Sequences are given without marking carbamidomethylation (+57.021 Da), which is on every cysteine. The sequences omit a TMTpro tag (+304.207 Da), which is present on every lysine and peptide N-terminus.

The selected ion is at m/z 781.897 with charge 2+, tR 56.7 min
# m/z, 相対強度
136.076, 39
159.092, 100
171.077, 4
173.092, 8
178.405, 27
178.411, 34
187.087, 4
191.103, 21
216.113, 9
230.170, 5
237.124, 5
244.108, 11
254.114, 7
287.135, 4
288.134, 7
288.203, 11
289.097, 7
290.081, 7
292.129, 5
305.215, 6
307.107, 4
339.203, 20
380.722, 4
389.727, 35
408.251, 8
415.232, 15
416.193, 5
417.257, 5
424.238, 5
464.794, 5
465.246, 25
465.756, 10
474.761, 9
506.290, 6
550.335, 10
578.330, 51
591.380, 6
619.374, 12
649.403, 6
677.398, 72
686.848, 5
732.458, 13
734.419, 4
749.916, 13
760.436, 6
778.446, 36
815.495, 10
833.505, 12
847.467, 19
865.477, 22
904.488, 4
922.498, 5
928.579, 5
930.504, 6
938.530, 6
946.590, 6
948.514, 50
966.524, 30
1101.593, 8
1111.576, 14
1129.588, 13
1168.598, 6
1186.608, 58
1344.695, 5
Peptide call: SNILTLM(ox)YQC
ID confidence: probable, 85%
Calculated monoisotopic mass: 1561.7805 Da | Share of listed intensity explained: 13% | Organism: Homo sapiens | Precursor neutral mass: 1561.779 Da | Peptide ends: one end was not made by the enzyme | Order taken from the database: S1-N2, M7-Y8, Q9-C10
Identified fragments:
307.107,y2
506.290,b2
619.374,b3
732.458,b4
833.505,b5
946.590,b6
289.097,y2-H2O
290.081,y2-NH3
815.495,b5-H2O
928.579,b6-H2O
591.380,a3
136.076,immonium Y
305.215,intact tag

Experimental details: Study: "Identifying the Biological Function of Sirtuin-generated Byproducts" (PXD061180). Derived from Homo sapiens. Sample conditions: strain: HCT116; material: cell lysate; extract: soluble fraction after 48-58 °C heat gradient; multiplexed treatments: water control, O-acetyl-ADP-ribose, ADP-ribose, nicotinamide, NAD, AMP (1 mM each). Protease used: trypsin. Mass spectrometer Orbitrap Fusion Lumos, fragmentation HCD.